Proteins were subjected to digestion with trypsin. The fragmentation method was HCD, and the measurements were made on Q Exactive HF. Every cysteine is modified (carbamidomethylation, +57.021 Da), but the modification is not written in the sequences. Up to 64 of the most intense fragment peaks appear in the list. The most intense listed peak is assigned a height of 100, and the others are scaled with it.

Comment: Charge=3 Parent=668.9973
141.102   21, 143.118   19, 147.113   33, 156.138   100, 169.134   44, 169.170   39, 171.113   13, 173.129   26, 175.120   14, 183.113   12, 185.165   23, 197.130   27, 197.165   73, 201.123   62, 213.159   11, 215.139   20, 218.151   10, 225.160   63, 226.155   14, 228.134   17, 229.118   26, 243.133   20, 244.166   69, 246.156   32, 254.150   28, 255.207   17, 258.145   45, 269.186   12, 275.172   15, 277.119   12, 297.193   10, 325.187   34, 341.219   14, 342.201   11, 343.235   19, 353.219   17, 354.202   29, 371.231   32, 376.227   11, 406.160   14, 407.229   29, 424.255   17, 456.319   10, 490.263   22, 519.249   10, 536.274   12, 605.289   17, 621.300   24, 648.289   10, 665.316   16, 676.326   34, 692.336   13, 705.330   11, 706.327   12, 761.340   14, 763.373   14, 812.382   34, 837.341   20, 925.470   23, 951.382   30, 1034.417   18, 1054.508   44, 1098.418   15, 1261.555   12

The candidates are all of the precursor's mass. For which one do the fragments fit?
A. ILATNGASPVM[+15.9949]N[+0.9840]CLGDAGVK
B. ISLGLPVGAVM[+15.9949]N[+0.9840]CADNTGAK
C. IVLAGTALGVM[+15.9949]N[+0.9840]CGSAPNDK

ISLGLPVGAVM[+15.9949]N[+0.9840]CADNTGAK (B). Matched fragment ions of the b and y series: 1 for A, 11 for B and 2 for C.

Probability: 0.95
Ions assigned: y1 147.11, a2 173.13, b2-H2O 183.11, b2 201.12, y2 218.15, int(VGA) 228.13, int(PVG) 254.15, y3-NH3 258.15, y3 275.17, int(PVGA) 325.19, a4 343.24, b4-H2O 353.22, b4 371.23, int(PVGAV) 424.26, y5 490.26, y6 605.29, y7 676.33, y15++ 761.34, y9 951.38, y10-CH4SO 1034.42, y10 1098.42, y13-CH4SO 1261.56